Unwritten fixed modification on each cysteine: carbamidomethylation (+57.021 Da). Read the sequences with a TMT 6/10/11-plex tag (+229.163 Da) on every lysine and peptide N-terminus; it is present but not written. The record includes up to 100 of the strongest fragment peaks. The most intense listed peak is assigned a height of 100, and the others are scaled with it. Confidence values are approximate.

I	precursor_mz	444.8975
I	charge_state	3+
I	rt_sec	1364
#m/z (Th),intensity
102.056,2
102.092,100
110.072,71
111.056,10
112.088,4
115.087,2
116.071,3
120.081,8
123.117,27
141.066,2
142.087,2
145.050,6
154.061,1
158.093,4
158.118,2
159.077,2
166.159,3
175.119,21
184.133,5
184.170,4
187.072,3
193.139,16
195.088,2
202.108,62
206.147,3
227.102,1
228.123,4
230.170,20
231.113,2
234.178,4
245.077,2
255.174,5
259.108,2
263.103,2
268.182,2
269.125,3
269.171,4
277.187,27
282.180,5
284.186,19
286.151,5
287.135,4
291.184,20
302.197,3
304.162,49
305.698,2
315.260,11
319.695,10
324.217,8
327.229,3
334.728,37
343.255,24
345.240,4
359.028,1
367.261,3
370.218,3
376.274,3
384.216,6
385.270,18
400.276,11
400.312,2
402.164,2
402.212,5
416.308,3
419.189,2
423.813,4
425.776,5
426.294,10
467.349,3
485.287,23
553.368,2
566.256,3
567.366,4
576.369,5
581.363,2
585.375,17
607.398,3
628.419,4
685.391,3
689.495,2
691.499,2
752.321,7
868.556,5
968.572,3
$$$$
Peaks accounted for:
102.06	imm. E
110.07	imm. H
112.09	imm. R-NH3
120.08	imm. F
158.09	y1-NH3
175.12	y1
230.17	whole tag
282.18	b3-H2O++
286.15	y2-H2O
287.14	y2-NH3
291.18	b3++
304.16	y2
315.26	a1
319.70	b4++
343.26	b1
384.22	b5++
402.16	y3-NH3
416.31	a2
419.19	y3
426.29	b2-H2O
553.37	a3
566.26	y4
581.36	b3
752.32	y6
Potential peptides:
1) ITHGQ(deam)FDER (prob. 99%)
Mods: deamidation on Q5 | Elemental formula: C55[13C]4H90N15[15N]O19 | Error: +2.5 ppm | Matched intensity: 36% | Bonds covered: 7 of 8 | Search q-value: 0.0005 | Protein's organism: Mus musculus | Observed mass: 1331.671 Da | Residues the ladder does not order: T2-H3

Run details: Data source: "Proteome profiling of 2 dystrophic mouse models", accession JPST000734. The sample was obtained from Mus musculus. Conditions of this sample: strain: C57BL/6 background; material: tibialis anterior muscle; health: mixed: healthy and Duchenne muscular dystrophy models; time: 16 weeks of age; multiplexed genotypes: wild type, mdx, mdx52 (3 mice each); fraction: IEF fraction 63. Digestion of the proteins employed trypsin. The instrument was Q Exactive, and the fragmentation method was HCD.